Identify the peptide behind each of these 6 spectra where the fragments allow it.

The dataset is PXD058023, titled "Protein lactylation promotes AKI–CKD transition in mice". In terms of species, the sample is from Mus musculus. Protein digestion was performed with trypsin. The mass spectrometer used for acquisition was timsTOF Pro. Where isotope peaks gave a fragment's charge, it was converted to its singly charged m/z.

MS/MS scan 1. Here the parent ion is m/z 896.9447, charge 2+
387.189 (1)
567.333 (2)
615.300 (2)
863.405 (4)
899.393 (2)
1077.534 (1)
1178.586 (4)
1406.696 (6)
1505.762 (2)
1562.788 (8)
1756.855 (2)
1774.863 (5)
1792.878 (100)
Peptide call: ETGVDLTK[hydroxyisobutyryl]DNM[Oxidation]ALQR
Probability correct: 40%
Peak assignments: b4 = 387.189 | b6 = 615.300 | y7 = 863.405 | y8 = 1077.534 | y9 = 1178.586 | y11 = 1406.696 | y12 = 1505.762 | y13 = 1562.788 | prec = 1792.878

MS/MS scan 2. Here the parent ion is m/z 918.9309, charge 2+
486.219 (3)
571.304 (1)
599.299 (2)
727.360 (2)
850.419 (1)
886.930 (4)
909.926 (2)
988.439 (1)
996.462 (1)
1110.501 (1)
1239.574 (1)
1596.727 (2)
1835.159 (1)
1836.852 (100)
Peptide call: LQDEIQNM[Oxidation]K[hydroxyisobutyryl]EEMAR
Probability correct: 35%
Peak assignments: b4 = 486.219 | a5 = 571.304 | b5 = 599.299 | b6 = 727.360 | prec-CH4SO^2 = 886.930 | prec-H2O^2 = 909.926 | b8 = 988.439 | y7 = 996.462 | y8 = 1110.501 | prec = 1836.852

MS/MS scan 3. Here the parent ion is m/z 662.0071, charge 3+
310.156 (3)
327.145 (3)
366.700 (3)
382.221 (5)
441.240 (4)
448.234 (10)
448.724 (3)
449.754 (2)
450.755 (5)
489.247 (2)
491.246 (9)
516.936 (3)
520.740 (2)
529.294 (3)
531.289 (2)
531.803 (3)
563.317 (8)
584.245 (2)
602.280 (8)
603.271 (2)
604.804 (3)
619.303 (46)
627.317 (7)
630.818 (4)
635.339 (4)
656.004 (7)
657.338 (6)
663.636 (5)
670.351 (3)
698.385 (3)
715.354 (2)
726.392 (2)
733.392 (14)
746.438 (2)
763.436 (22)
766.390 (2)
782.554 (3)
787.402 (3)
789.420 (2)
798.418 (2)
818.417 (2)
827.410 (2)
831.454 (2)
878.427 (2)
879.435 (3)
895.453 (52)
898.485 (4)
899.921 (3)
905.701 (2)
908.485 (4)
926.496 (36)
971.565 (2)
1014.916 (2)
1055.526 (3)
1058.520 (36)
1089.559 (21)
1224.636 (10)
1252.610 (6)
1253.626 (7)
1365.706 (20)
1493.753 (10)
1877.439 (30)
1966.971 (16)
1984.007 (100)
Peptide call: KYGK[hydroxyisobutyryl]SLYYYIQQDTK
Probability correct: 85%
Alternatives: K[hydroxyisobutyryl]YGKSLYYYIQQDTK, probability 5%
These differ only in where the modification sits.
Peak assignments, assuming the first: y5^2 = 310.156 | y6^2 = 366.700 | b6^2 = 382.221 | y7^2 = 448.234 | y4 = 491.246 | b4 = 563.317 | y5-NH3 = 602.280 | y5 = 619.303 | prec-H2O^3 = 656.004 | y6-NH3 = 715.354 | b6 = 763.436 | y12^2 = 818.417 | y7-NH3 = 878.427 | y7 = 895.453 | b7-H2O = 908.485 | b7 = 926.496 | y8 = 1058.520 | b8 = 1089.559 | a9 = 1224.636 | b9 = 1252.610 | b10 = 1365.706 | b11 = 1493.753 | prec = 1984.007

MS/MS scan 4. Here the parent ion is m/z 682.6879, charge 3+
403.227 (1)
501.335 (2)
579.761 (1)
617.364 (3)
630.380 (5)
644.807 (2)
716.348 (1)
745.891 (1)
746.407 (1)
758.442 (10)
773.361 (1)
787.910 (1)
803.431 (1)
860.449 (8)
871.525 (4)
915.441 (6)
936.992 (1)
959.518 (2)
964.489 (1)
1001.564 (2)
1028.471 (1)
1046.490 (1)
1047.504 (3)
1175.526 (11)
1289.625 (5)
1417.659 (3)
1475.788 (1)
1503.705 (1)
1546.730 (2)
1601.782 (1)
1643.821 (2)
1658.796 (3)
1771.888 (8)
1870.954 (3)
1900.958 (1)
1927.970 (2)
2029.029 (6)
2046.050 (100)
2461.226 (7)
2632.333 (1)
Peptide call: AQKDEEK[hydroxyisobutyryl]MEIQEIQLK
Probability correct: 25%
Alternatives: AQK[hydroxyisobutyryl]DEEKMEIQEIQLK, probability 10%
These differ only in where the modification sits.
Peak assignments, assuming the first: y4 = 501.335 | y5 = 630.380 | b10^2 = 644.807 | y6 = 758.442 | b12^2 = 773.361 | y7 = 871.525 | b7 = 915.441 | b8-H2O = 1028.471 | b8 = 1046.490 | b9 = 1175.526 | b13 = 1658.796 | prec = 2046.050

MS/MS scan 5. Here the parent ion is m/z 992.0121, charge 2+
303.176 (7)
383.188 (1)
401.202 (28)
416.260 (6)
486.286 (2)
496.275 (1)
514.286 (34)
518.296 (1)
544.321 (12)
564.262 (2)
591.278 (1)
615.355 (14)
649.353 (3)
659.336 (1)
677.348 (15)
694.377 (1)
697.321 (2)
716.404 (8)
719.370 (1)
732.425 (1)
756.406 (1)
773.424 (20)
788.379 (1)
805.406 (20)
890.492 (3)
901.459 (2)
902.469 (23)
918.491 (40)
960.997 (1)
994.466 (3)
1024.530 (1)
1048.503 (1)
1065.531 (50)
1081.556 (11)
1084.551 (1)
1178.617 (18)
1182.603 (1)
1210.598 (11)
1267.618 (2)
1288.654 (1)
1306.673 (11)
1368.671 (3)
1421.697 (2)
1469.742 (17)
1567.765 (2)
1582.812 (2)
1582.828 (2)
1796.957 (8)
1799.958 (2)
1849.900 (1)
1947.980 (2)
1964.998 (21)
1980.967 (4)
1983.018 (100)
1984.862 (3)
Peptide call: DAK[hydroxyisobutyryl]IYQIYEGTAQIQR
Probability correct: 90%
Peak assignments: y2 = 303.176 | b3-H2O = 383.188 | b3 = 401.202 | y3 = 416.260 | b4-H2O = 496.275 | b4 = 514.286 | int IYQI = 518.296 | y4 = 544.321 | y5 = 615.355 | a5 = 649.353 | b5-H2O = 659.336 | b5 = 677.348 | y6 = 716.404 | y7-NH3 = 756.406 | y7 = 773.424 | b6-NH3 = 788.379 | b6 = 805.406 | a7 = 890.492 | b7-NH3 = 901.459 | y8 = 902.469 | b7 = 918.491 | y9-NH3 = 1048.503 | y9 = 1065.531 | b8 = 1081.556 | y10 = 1178.617 | a9 = 1182.603 | b9 = 1210.598 | b10 = 1267.618 | y11-H2O = 1288.654 | y11 = 1306.673 | b11 = 1368.671 | b12-H2O = 1421.697 | y12 = 1469.742 | b13 = 1567.765 | y13 = 1582.828 | y14 = 1796.957 | prec = 1983.018

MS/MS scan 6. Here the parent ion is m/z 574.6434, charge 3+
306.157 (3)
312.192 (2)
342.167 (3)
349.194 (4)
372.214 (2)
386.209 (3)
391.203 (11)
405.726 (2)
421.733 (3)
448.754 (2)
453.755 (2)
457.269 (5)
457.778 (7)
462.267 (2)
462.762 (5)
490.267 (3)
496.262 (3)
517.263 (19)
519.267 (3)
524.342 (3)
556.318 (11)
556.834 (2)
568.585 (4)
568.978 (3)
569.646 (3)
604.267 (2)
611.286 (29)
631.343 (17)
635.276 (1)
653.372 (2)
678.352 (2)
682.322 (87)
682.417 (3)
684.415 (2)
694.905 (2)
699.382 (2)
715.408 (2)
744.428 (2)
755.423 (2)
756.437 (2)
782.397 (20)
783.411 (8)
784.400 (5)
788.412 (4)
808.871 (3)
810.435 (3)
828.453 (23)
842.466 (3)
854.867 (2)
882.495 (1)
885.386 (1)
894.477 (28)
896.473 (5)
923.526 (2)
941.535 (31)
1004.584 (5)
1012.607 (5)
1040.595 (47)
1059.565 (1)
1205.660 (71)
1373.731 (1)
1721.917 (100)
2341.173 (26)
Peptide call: SKDSVPK[hydroxyisobutyryl]LVADFMAK
Probability correct: 90%
Peak assignments: int PK[hydroxyisobutyryl] = 312.192 | y3 = 349.194 | y7^2 = 391.203 | b7-H2O^2 = 405.726 | b8-H2O^2 = 462.267 | b8-NH3^2 = 462.762 | y4 = 496.262 | b5 = 517.263 | int VPK[hydroxyisobutyryl]L = 524.342 | b10^2 = 556.318 | prec-NH3^3 = 568.978 | y5 = 611.286 | b12-H2O^2 = 678.352 | y6 = 682.322 | b14^2 = 788.412 | b7-H2O = 810.435 | b7 = 828.453 | y8 = 894.477 | b8-H2O = 923.526 | b8 = 941.535 | a9 = 1012.607 | b9 = 1040.595 | y10 = 1205.660 | b12 = 1373.731 | prec = 1721.917